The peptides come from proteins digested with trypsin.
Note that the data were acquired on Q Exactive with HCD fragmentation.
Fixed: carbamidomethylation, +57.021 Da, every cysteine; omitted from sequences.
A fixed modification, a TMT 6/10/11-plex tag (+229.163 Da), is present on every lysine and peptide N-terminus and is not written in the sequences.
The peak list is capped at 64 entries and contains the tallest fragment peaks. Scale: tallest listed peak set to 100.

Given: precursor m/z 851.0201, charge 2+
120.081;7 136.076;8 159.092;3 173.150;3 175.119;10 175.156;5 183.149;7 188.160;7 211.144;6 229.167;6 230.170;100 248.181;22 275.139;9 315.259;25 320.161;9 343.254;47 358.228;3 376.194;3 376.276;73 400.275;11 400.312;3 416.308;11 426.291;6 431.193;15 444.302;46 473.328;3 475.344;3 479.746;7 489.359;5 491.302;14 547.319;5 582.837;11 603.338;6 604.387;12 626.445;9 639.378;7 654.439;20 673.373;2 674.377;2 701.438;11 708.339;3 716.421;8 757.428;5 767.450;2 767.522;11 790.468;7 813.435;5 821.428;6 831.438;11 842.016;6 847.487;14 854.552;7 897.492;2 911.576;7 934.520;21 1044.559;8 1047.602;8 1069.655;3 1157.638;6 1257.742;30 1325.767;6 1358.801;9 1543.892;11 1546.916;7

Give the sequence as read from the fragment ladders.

The precursor has m/z 851.0201 and charge 2+, which gives a neutral mass of 1700.026 Da.

y ladder from the C-terminus, baseline water + proton = 19.018:
y1 376.276: +357.258 = K(+229.16)
y2 491.302: +115.026 = D
y3 604.387: +113.085 = L/I
y4 790.468: +186.081 = W
y5 847.487: +57.019 = G
y6 934.520: +87.033 = S
y7 1047.602: +113.082 = L/I
y9 1257.742: +210.140 = perhaps L/I + P (order unknown)
What is left from the last y ion to MH+: 443.29 = perhaps L/I + T, after taking off the terminal +229.16 (order unknown)

Reading from the N-terminal end, the b series starts at a proton (1.007):
b1 343.254: +342.247 = L/I with the terminal +229.16
b2 444.302: +101.048 = T
b4 654.439: +210.137 = perhaps L/I + P (order unknown)
b5 767.522: +113.083 = L/I
b6 854.552: +87.030 = S
b7 911.576: +57.024 = G
b? 1325.767: +414.191 = an unresolved gap
Subtract the last b ion from the whole peptide (MH+, less water): 357.26 = K(+229.16)

What the steps support is LT<gap 210.137>LSGWLDK; they leave the rest open. L is written for L/I.

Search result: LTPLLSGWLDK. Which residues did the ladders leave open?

PL accounts for the 210.137 gap (calc. 210.137).
Whole peptide: calculated 1700.028 Da, measured 1700.026.

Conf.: 0.99
Explained peaks:
- 159.092: imm. W
- 183.149: internal PL-CO
- 211.144: internal PL
- 230.170: cleaved tag
- 315.259: a1
- 343.254: b1
- 376.276: y1
- 416.308: a2
- 426.291: b2-H2O
- 444.302: b2
- 491.302: y2
- 604.387: y3
- 626.445: a4
- 654.439: b4
- 767.522: b5
- 790.468: y4
- 842.016: parent-H2O^2
- 847.487: y5
- 854.552: b6
- 911.576: b7
- 934.520: y6
- 1047.602: y7
- 1257.742: y9
- 1325.767: b10